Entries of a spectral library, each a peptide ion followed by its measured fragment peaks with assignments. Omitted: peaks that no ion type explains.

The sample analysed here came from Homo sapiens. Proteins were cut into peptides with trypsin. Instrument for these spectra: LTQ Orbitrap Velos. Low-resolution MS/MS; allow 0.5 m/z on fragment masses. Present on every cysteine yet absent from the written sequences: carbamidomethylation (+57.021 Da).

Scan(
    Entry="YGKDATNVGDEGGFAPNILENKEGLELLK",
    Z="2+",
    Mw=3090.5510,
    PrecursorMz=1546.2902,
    peakList=[(1943.0,15,"y(18) isotope"),(1941.9,29,"y(18)"),(1919.7,6,"b(19)"),(1885.0,8,"y(17)"),(1827.9,10,"y(16)"),(1681.8,10,"y(15) isotope"),(1680.6,32,"y(15)"),(1609.6,37,"y(14)"),(1483.6,12,"b(15) isotope"),(1482.5,74,"b(15)"),(1473.4,67,"b(28)++"),(1436.6,9,"y(27)++"),(1416.6,12,"b(27)++"),(1411.6,21,"b(14)"),(1372.2,7,"y(26)++"),(1314.8,100,"y(25)++"),(1279.4,14,"y(24)++"),(1228.4,6,"y(23)++"),(1172.6,12,"y(10)"),(1150.3,9,"b(11)"),(1043.3,11,"y(9)"),(1036.0,12,"y(19)++"),(1022.4,7,"b(10) isotope"),(1021.3,29,"b(10)"),(1003.2,8,"b(10)-H2O"),(849.3,7,"b(8)"),(783.2,7,"y(7)-H2O"),(672.3,10,"y(6)")]
)
Match probability: 99%

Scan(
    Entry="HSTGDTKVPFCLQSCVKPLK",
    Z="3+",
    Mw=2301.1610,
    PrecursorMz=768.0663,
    peakList=[(1083.2,61,"y(19)++"),(1078.6,43,"b(19)++"),(1072.5,9,"y(9)"),(1039.5,74,"y(18)++"),(989.0,28,"y(17)++"),(973.5,29,"b(17)++"),(959.4,11,"y(8)"),(909.3,29,"b(16)++"),(905.4,8,"b(9)-H2O"),(903.1,75,"y(15)++"),(826.3,15,"b(8)"),(809.5,8,"b(8)-H2O isotope"),(808.5,28,"b(8)-H2O"),(788.5,8,"y(13)++"),(739.0,100,"y(12)++"),(736.4,21,"b(13)++"),(726.5,11,"y(6)-H2O"),(498.1,15,"b(5)"),(357.3,22,"y(3)"),(339.2,11,"y(3)-H2O")]
)
Match probability: 99%

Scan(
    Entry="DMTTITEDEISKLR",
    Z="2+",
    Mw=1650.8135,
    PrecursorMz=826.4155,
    peakList=[(1304.6,13,"y(11)"),(1091.5,27,"y(9) isotope"),(1090.5,100,"y(9)"),(989.5,13,"y(8)"),(889.3,12,"b(8)-H2O"),(860.3,10,"y(7)"),(817.7,16,"precursor-H2O++"),(768.9,19,"y(13)++"),(745.5,31,"y(6)"),(727.5,13,"y(6)-H2O"),(703.7,25,"y(12)++"),(653.1,27,"y(11)++")]
)
Match probability: 99%

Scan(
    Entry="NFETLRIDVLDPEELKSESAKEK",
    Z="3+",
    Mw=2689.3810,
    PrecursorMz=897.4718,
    peakList=[(1542.7,5,"b(13)"),(1317.6,46,"b(11) isotope"),(1316.5,93,"b(11)"),(1300.5,6,"b(11)-NH3 isotope"),(1299.4,14,"b(11)-NH3"),(1208.2,15,"b(21)++"),(1202.7,4,"b(10) isotope"),(1201.6,12,"b(10)"),(1150.6,3,"y(20)++"),(1148.4,5,"y(10)"),(1089.5,4,"b(9) isotope"),(1088.4,5,"b(9)"),(1064.9,5,"b(18)++"),(1019.6,6,"y(9)"),(1000.5,7,"b(17)++"),(990.3,6,"b(8) isotope"),(989.3,10,"b(8)"),(851.6,8,"y(15)++"),(836.5,3,"b(14)++"),(779.4,6,"y(7) isotope"),(778.3,22,"y(7)"),(760.3,6,"y(7)-H2O"),(691.3,3,"y(6)"),(687.8,100,"y(12)++"),(679.0,36,"y(12)-H2O++"),(562.1,5,"y(5)")]
)
Match probability: 99%

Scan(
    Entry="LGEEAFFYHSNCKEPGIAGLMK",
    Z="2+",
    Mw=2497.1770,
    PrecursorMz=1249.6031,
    peakList=[(1979.9,10,"b(17)"),(1851.8,17,"y(16)"),(1712.4,35,"b(14)"),(1704.5,11,"y(15)"),(1695.5,63,"b(14)-H2O isotope"),(1694.5,69,"b(14)-H2O"),(1686.7,7,"y(15)-H2O"),(1584.3,12,"b(13) isotope"),(1583.3,23,"b(13)"),(1541.6,25,"y(14)"),(1405.2,12,"y(13) isotope"),(1404.4,23,"y(13)"),(1317.6,8,"y(12)"),(1181.2,14,"b(10)"),(1155.4,8,"y(20)-H2O++"),(1111.1,45,"b(20)++"),(1099.8,9,"y(19)++"),(1095.3,17,"b(9) isotope"),(1094.3,40,"b(9)"),(1066.3,8,"a(9)"),(1043.3,17,"y(10)"),(1035.4,17,"y(18)++"),(1000.0,9,"y(17)++"),(926.5,21,"y(16)++"),(915.3,19,"y(9)"),(787.3,18,"y(8) isotope"),(786.3,100,"y(8)"),(519.3,11,"y(5)")]
)
Match probability: 99%

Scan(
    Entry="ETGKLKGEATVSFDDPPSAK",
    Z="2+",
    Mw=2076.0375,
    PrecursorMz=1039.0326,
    peakList=[(1579.6,7,"b(15) isotope"),(1578.6,100,"b(15)"),(1560.6,83,"b(15)-H2O"),(1548.6,4,"y(15)"),(1463.7,12,"b(14)"),(1445.5,10,"b(14)-H2O"),(1420.5,4,"y(14)"),(1363.5,2,"y(13)"),(1348.5,2,"b(13)"),(1163.5,4,"y(11)"),(1114.5,4,"b(11)"),(1096.4,2,"b(11)-H2O"),(963.3,2,"y(9)"),(923.9,2,"y(18)++"),(825.4,3,"b(8)-H2O"),(614.2,6,"y(6)"),(511.2,3,"b(5)-H2O"),(500.3,1,"y(5) isotope"),(499.3,73,"y(5)"),(481.1,12,"y(5)-H2O")]
)
Match probability: 99%